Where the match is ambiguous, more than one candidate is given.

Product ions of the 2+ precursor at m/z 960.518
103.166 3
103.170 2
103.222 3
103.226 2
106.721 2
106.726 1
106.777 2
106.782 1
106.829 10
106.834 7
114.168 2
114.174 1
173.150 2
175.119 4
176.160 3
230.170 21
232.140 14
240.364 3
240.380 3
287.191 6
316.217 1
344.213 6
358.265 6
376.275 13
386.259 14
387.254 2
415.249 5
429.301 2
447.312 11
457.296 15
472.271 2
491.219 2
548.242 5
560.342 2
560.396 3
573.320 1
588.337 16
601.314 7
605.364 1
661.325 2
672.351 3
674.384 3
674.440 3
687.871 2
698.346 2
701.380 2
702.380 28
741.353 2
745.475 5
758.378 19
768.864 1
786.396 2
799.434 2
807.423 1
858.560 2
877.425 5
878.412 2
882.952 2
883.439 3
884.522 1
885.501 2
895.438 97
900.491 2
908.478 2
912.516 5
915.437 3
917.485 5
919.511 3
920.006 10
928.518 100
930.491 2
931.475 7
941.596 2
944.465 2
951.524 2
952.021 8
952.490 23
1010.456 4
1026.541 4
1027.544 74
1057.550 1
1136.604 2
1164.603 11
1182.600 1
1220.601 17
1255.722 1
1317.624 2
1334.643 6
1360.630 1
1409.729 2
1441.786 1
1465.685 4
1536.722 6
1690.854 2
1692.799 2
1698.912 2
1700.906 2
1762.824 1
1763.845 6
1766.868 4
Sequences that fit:
  (tmt)-NAGEANEM(ox)IANIAK(tmt) (fairly confident)
Modified residues: a TMT 6/10/11-plex tag on the N-terminus, oxidation on M8 and a TMT 6/10/11-plex tag on K14
Formula: C75[13C]8H140N20[15N]2O27S
Calculated monoisotopic mass: 1919.0188 Da
Intensity explained: 28%
Cleavages seen: 13 of 13
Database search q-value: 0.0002
Precursor neutral mass: 1919.021 Da
Order not fixed by the main ion series: none
Assigned peaks: 230.170: intact tag, 316.217: a1, 344.213: b1, 358.265: y1-H2O, 376.275: y1, 387.254: a2, 415.249: b2, 429.301: y2-H2O, 447.312: y2, 472.271: b3, 560.396: y3, 573.320: a4, 601.314: b4, 672.351: b5, 674.440: y4, 745.475: y5, 786.396: b6, 858.560: y6, 915.437: b7, 928.518: p-CH4SO++, 941.596: y7-CH4SO, 1182.600: b10-CH4SO, 1255.722: y10-CH4SO, 1360.630: b11, 1409.729: b12-CH4SO, 1441.786: y12-CH4SO

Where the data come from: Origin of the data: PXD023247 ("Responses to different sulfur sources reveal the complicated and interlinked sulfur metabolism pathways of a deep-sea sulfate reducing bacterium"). Taxon: Oceanidesulfovibrio marinus. For digestion, trypsin was used. The mass spectrometer used was Q Exactive Plus, with HCD as the fragmentation method.